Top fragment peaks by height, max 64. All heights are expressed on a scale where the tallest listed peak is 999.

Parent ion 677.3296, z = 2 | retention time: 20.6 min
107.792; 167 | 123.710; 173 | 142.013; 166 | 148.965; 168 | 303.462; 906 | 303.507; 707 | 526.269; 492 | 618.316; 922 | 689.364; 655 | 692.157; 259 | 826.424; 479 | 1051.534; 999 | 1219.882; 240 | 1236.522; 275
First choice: NSTPQHAPTSSAR (0.90)
Modifications: none
Theoretical neutral mass: 1352.6433 Da
Precursor mass error: +1.0 ppm
Share of listed intensity explained: 54%
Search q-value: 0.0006
Protein match: GH23275p (Dmel\CG2246, Q9VA53)
Order not fixed by the main ion series: N1-T3, P4-Q5, P8-R13
Peak annotations: y6 (618.316) | y7 (689.364) | y8 (826.424) | y10 (1051.534) | y10(2+) (526.269)

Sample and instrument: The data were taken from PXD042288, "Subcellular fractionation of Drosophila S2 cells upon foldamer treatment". Material from Drosophila melanogaster was analysed. Recorded for this sample: material: cultured cells; medium: Schneider's Drosophila medium; time: 48 h. The proteins underwent trypsin digestion. Setup: Q Exactive HF, HCD.